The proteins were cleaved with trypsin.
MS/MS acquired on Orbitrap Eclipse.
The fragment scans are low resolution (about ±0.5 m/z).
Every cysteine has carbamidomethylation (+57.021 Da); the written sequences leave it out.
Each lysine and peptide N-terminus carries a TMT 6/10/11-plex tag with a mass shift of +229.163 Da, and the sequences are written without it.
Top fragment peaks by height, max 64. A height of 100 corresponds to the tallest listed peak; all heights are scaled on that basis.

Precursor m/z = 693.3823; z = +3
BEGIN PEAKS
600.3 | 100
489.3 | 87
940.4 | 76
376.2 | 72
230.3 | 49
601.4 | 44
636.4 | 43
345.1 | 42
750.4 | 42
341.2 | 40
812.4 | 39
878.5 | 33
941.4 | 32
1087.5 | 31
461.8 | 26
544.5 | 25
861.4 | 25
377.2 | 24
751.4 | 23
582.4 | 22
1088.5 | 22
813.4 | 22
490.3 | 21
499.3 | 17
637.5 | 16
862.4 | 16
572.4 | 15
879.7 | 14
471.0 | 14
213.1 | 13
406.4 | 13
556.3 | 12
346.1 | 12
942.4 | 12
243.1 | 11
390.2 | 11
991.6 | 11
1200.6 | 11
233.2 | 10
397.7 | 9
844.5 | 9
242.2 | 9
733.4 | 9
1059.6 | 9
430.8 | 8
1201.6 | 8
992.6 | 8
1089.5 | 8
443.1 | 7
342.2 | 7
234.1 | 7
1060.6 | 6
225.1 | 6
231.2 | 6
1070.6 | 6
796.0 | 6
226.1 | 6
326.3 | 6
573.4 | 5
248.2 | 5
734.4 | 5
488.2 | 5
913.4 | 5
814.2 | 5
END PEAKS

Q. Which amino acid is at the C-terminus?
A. K (lysine).

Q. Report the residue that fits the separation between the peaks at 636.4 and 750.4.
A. Spacing 114.0 -> asparagine (N), residue mass 114.0.

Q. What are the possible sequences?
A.
* DPGTPDQFLQNFLK: 99%

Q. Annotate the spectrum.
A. b1 = 345.1 | y1 = 376.2 | y1 isotope = 377.2 | b7-H2O 2+ = 461.8 | b7 2+ = 471.0 | y2 = 489.3 | y2 isotope = 490.3 | b3 = 499.3 | b8 2+ = 544.5 | b4 = 600.3 | b4 isotope = 601.4 | y3 = 636.4 | y3 isotope = 637.5 | y4-NH3 = 733.4 | y4-NH3 isotope = 734.4 | y4 = 750.4 | y4 isotope = 751.4 | b6 = 812.4 | b6 isotope = 813.4 | y5-NH3 = 861.4 | y5-NH3 isotope = 862.4 | y5 = 878.5 | y5 isotope = 879.7 | b7 = 940.4 | b7 isotope = 941.4 | y6 = 991.6 | y6 isotope = 992.6 | b8 = 1087.5 | b8 isotope = 1088.5 | b9 = 1200.6 | b9 isotope = 1201.6

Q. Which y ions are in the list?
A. y1, y2, y3, y4, y5 and y6.

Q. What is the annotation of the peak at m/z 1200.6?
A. The ion at m/z 1200.6 is b9, corresponding to the first 9 residues (DPGTPDQFL), charge 1+.

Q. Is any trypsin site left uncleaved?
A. None present.

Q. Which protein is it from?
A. Sulfotransferase 2B1 (Sult2b1, O35400), residues 165 to 178.